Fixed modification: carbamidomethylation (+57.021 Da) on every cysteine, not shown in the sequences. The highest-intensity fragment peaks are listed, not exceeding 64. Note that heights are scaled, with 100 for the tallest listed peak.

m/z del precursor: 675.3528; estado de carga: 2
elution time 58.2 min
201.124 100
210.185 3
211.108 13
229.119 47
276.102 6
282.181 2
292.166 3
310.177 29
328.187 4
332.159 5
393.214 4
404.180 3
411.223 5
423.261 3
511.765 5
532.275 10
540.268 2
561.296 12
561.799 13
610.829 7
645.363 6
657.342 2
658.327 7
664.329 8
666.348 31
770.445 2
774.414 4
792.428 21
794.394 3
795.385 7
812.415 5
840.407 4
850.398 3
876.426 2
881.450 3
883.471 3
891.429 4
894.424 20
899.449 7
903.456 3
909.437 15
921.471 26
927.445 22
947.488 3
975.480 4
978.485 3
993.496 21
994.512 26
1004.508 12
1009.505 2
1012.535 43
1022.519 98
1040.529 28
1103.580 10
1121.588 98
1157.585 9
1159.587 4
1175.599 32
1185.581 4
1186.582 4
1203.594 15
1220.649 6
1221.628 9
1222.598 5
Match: EVVTEFLSLYK plus a sodium ion in place of a proton (+21.982 Da), site not determined
Match confidence: very likely
Precursor neutral mass: 1348.691 Da
Fragment annotation: 201.124 a2 | 1121.588 y9 | 1022.519 y8 | 229.119 b2 | 1012.535 a9 | 1175.599 a10 | 666.348 parent-H2O++ | 310.177 y2 | 1040.529 b9 | 921.471 y7 | 927.445 b8 | 909.437 b8-H2O | 1203.594 b10 | 561.799 y9++ M+1 | 211.108 b2-H2O | 1004.508 y8-H2O | 561.296 y9++ | 1103.580 y9-H2O | 610.829 y10++ | 899.449 a8 | 1220.649 y10 | 511.765 y8++ | 411.223 b4-H2O | 812.415 a7 | 328.187 b3 | 1186.582 b10-H2O M+1 | 1185.581 b10-H2O | 840.407 b7 | 903.456 y7-H2O | 423.261 y3 | 292.166 y2-H2O | 770.445 y6

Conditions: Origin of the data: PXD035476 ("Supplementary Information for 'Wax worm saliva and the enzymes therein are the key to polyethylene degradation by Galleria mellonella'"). Organism: Galleria mellonella. Conditions of this sample: material: saliva; time: larva; medium: beeswax. Proteins were cut into peptides with trypsin. Run on Q Exactive HF.